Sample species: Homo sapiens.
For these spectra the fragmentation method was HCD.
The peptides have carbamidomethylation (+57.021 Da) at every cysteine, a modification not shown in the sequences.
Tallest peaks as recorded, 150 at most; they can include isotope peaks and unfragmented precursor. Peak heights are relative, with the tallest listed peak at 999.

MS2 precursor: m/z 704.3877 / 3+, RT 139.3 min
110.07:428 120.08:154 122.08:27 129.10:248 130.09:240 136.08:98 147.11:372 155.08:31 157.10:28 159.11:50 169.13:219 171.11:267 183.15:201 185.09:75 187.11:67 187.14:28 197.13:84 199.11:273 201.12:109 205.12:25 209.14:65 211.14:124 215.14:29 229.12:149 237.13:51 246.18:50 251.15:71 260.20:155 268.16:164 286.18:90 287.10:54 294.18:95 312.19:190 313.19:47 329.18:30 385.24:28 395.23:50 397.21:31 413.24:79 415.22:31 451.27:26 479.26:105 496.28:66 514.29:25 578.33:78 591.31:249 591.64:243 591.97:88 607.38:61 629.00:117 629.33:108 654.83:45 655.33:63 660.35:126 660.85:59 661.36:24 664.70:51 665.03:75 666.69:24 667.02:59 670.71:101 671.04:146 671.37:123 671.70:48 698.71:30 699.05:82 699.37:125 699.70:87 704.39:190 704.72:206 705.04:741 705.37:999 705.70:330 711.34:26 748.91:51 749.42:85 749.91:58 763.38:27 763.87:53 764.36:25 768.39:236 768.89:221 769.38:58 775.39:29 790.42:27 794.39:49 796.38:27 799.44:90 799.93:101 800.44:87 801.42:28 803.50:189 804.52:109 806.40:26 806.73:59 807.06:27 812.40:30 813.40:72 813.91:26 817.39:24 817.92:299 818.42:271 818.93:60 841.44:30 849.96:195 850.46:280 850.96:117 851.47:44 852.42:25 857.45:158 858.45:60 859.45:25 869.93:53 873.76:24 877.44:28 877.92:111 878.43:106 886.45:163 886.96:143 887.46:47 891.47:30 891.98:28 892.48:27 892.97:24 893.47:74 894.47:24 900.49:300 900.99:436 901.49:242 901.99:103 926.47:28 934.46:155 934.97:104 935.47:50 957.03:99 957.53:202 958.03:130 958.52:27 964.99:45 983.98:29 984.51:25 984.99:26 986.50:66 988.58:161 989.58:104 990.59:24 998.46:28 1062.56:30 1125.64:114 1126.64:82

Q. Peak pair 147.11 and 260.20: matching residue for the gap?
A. Spacing 113.09 -> leucine or isoleucine (L/I), residue mass 113.08.

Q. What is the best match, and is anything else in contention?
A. TPLTTTSGNLHGQPVSFLLK (99%)

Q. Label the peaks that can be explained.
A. 900.99 y17++ isotope, 110.07 H immonium, 147.11 y1, 900.49 y17++, 850.46 y16++ isotope, 199.11 b2, 171.11 a2, 129.10 y1-H2O, 901.49 y17++ 2nd isotope, 130.09 y1-NH3, 957.53 y18++ isotope, 849.96 y16++, 312.19 b3, 704.39 precursor+++, 803.50 y7, 988.58 y9, 260.20 y2, 120.08 F immonium, 671.04 y19+++ isotope, 958.03 y18++ 2nd isotope, 850.96 y16++ 2nd isotope, 1125.64 y10, 989.58 y9 isotope, 901.99 y17++ 3rd isotope, 670.71 y19+++, 799.93 y15++ isotope, 957.03 y18++, 294.18 b3-H2O, 799.44 y15++, 800.44 y15++ 2nd isotope, 749.42 y14++ isotope, 1126.64 y10 isotope, 413.24 b4, 496.28 b5-H2O, 655.33 b13++ isotope, 607.38 y5, 869.93 b17++, 748.91 y14++, 395.23 b4-H2O, 313.19 b3 isotope, 654.83 b13++, 698.71 precursor-NH3+++, 385.24 a4, 891.98 y17-NH3++, 187.14 y3++, 892.48 y17-NH3++ isotope, 514.29 b5, 990.59 y9 2nd isotope, 892.97 y17-NH3++ 2nd isotope